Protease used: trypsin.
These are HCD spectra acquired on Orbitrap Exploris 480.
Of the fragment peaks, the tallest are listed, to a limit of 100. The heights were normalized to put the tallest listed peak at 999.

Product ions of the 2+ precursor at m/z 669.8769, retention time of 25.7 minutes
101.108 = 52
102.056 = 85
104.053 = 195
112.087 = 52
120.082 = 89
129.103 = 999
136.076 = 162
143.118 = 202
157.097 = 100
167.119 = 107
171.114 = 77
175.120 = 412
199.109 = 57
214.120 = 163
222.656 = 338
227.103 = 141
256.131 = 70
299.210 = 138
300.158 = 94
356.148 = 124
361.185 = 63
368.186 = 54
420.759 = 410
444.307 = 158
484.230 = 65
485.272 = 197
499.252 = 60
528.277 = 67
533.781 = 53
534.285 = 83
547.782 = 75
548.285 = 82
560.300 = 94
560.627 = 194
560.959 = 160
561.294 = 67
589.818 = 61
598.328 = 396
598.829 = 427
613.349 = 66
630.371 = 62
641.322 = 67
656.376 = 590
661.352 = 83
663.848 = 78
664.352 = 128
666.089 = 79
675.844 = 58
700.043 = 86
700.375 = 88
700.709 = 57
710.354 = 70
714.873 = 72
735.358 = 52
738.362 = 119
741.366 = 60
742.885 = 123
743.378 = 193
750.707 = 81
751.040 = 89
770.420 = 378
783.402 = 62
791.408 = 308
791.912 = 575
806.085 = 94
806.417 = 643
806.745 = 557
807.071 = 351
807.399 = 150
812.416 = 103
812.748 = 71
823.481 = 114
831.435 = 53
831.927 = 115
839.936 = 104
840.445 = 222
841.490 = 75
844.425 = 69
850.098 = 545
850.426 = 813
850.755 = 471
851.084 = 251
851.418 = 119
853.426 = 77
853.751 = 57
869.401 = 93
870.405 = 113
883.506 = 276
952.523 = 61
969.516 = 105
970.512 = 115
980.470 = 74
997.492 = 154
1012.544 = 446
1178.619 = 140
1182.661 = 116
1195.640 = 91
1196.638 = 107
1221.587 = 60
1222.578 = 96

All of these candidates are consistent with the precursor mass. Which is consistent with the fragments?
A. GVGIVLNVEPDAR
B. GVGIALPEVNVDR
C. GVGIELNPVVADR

C, i.e. GVGIELNPVVADR. The matched b and y ions number 6 for A, 5 for B and 9 for C.

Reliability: 99%
Fragment matches: [(102.056, "imm. E"), (112.087, "imm. R-NH3"), (129.103, "a2"), (157.097, "b2"), (175.120, "y1"), (214.120, "b3"), (300.158, "int(GIE)"), (361.185, "y3"), (656.376, "y6"), (770.420, "y7"), (883.506, "y8"), (1012.544, "y9"), (1182.661, "y11")]